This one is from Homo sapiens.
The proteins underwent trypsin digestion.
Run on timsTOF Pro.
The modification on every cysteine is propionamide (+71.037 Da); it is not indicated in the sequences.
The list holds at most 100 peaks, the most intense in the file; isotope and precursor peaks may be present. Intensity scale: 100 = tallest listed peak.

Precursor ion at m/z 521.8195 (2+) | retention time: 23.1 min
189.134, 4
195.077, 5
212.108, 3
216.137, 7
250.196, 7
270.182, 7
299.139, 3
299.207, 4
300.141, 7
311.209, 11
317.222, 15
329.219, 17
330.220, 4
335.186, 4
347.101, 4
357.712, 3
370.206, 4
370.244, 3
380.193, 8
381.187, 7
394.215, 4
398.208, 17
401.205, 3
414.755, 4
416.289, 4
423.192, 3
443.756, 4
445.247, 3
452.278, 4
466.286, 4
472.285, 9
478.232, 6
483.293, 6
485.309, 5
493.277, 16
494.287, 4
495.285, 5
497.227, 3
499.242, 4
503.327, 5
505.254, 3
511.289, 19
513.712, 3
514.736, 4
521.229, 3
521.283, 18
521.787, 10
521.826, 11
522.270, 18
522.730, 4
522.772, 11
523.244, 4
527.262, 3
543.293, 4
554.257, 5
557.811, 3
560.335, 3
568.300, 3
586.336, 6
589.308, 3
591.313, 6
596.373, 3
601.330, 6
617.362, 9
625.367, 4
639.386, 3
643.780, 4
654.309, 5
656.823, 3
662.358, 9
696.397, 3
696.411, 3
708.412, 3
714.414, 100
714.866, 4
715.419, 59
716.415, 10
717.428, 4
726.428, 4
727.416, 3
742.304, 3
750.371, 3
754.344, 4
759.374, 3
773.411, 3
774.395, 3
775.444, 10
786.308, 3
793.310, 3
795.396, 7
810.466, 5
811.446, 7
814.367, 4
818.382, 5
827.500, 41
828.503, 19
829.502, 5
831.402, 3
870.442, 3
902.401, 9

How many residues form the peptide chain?
Peptide length = 10 residues.

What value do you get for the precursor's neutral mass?
Taking the proton mass 1.00728 off the m/z and then multiplying by 2 gives 1041.624 Da.

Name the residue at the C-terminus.
Lysine, written K.

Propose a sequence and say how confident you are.
SKLPNSVLGK
Reliability: 99%

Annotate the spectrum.
| m/z | ion |
|---|---|
| 317.222 | y3+ |
| 416.289 | y4+ |
| 503.327 | y5+ |
| 617.362 | y6+ |
| 714.414 | y7+ |
| 357.712 | y7++ |
| 827.500 | y8+ |
| 216.137 | b2+ |
| 329.219 | b3+ |
| 726.428 | b7+ |
| 299.207 | y3-H2O+ |
| 485.309 | y5-H2O+ |
| 696.397 | y7-H2O+ |
| 810.466 | y8-NH3+ |
| 311.209 | b3-H2O+ |
| 708.412 | b7-H2O+ |
| 270.182 | int(VLG) |
| 299.139 | int(PNS) |
| 398.208 | int(PNSV) |
| 511.289 | int(PNSVL) |
| 330.220 | b3+ M+1 |
| 715.419 | y7+ M+1 |
| 828.503 | y8+ M+1 |
| 829.502 | y8+ M+2 |

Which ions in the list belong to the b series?
b2, b3 and b7.